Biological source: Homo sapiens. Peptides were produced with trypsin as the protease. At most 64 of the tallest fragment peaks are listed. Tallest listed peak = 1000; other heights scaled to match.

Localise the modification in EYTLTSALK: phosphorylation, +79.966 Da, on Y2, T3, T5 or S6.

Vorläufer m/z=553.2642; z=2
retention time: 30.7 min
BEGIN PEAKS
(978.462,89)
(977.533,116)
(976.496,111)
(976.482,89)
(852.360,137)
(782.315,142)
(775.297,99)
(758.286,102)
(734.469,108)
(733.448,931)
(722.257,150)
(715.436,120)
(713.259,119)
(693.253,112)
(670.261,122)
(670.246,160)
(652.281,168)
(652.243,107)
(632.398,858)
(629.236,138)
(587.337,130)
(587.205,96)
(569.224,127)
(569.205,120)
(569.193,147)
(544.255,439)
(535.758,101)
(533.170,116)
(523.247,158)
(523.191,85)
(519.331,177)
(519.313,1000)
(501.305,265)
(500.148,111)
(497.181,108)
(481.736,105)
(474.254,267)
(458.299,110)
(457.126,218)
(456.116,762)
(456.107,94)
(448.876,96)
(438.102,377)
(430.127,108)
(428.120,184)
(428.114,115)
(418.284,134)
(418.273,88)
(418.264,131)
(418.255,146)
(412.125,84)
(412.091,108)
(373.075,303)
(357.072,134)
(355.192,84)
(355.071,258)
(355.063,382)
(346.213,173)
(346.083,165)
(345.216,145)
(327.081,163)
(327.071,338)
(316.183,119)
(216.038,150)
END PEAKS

Supporting ion data: b2 at 373.075 and y7 at 733.448. Fit: Y2, not T3. Y2, not T5, is consistent with y5 at 519.313, y6 at 632.398 and y7 at 733.448. A modification at Y2 accounts for y5 at 519.313, y6 at 632.398 and y7 at 733.448, whereas one at S6 does not. The peptide is EY[Phospho]TLTSALK, with the modification on Y2.

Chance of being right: 99%
What each peak is:
mz,ion
519.313,y5
733.448,y7
632.398,y6
456.116,b3-H2O
544.255,p-H2O^2
373.075,b2
501.305,y5-H2O
355.071,b2-H2O
670.246,b5-H2O
418.264,y4
569.205,b4-H2O
715.436,y7-H2O
775.297,b6
587.205,b4
976.482,y8